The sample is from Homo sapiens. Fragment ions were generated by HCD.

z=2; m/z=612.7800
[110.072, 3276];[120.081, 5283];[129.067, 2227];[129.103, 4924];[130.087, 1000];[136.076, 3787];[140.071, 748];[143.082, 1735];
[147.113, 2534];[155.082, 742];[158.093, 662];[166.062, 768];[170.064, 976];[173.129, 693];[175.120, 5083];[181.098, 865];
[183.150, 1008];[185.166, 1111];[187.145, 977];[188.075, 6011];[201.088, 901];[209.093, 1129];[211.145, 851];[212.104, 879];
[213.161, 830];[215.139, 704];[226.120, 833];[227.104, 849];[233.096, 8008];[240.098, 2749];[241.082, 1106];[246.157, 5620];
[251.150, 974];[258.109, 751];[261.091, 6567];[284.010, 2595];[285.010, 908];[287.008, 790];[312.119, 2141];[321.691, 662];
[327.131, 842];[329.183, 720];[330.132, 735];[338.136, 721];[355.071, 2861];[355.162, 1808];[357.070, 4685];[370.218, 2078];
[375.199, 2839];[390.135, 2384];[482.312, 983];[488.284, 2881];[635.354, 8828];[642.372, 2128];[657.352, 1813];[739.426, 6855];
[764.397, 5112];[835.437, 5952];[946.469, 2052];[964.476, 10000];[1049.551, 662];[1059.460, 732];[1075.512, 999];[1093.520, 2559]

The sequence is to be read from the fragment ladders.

The precursor has m/z 612.7800 and charge 2+, which gives a neutral mass of 1223.545 Da.

Beginning at water plus a proton (19.018), read the y ions from the C-terminus:
y1 175.120: +156.102 = R
y2 246.157: +71.037 = A
y3 375.199: +129.042 = E
y4 488.284: +113.085 = L/I
y5 635.354: +147.070 = F
y6 764.397: +129.043 = E
y7 835.437: +71.040 = A
y8 964.476: +129.039 = E
y9 1093.520: +129.044 = E
From: last y ion; to: whole peptide (MH+); difference: 131.03 = M

b-ion ladder, read starting at the N-terminus, from a single proton (1.007):
b2 261.091: +260.084 = a gap (could be E + M, in either order)
b3 390.135: +129.044 = E

MEEAEFLEAR matches; calculated mass 1223.549 Da. Caveat: nothing in these steps tells L from I.

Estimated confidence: highly likely
Peak assignments: F immonium (120.081) | y1-NH3 (158.093) | y1 (175.120) | int(EA) (201.088) | a2 (233.096) | y2 (246.157) | b2 (261.091) | int(EEA-H2O) (312.119) | int(EEA) (330.132) | y3 (375.199) | b3 (390.135) | y4 (488.284) | y5 (635.354) | y6 (764.397) | y7 (835.437) | y8-H2O (946.469) | y8 (964.476) | y9-H2O (1075.512) | y9 (1093.520)